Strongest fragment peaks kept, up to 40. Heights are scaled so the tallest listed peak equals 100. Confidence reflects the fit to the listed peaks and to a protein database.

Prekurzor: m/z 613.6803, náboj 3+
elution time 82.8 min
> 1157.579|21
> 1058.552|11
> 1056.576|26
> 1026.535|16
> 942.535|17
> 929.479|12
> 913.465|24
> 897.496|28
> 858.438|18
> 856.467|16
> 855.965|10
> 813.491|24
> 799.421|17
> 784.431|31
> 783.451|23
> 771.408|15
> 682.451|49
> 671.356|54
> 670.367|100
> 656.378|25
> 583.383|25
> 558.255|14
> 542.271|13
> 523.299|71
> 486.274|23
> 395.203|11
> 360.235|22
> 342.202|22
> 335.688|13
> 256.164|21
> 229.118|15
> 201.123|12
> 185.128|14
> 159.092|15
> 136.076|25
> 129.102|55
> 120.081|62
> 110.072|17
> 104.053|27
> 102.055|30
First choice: KLDLLVMENLFYGRK [0.99]
PTMs: none; Elemental formula: C85H139N21O22S; Calculated mass: 1838.0124 Da; Mass error: +3.6 ppm; Backbone bonds with an ion: 10 of 14; Species: Homo sapiens; Measured neutral mass: 1838.019 Da; Order not fixed by the main ion series: D3-L5, G13-K15
Assignments:
m/z 102.06: imm(E)
m/z 104.05: imm(M)
m/z 120.08: imm(F)
m/z 129.10: y(1)-18
m/z 136.08: imm(Y)
m/z 201.12: internal LD-28
m/z 229.12: internal LD
m/z 335.69: y(5)^2+
m/z 342.20: internal LDL
m/z 360.24: y(3)
m/z 523.30: y(4)
m/z 583.38: b(5)
m/z 670.37: y(5)
m/z 682.45: b(6)
m/z 783.45: y(6)
m/z 799.42: y(13)^2+
m/z 813.49: b(7)
m/z 855.97: y(14)^2+
m/z 856.47: y(14)^2+ isotope
m/z 897.50: y(7)
m/z 942.54: b(8)
m/z 1026.54: y(8)
m/z 1056.58: b(9)
m/z 1157.58: y(9)

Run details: Sample organism: Homo sapiens. Sample conditions: extract: whole proteome; method: triplex SILAC (light/medium/heavy), basic reversed-phase fractionation, Q Exactive; silac mix: light DMSO, medium lenalidomide 1 uM, heavy lenalidomide 10 uM; fraction: 08. Proteins were subjected to digestion with trypsin. Fragmentation method: HCD.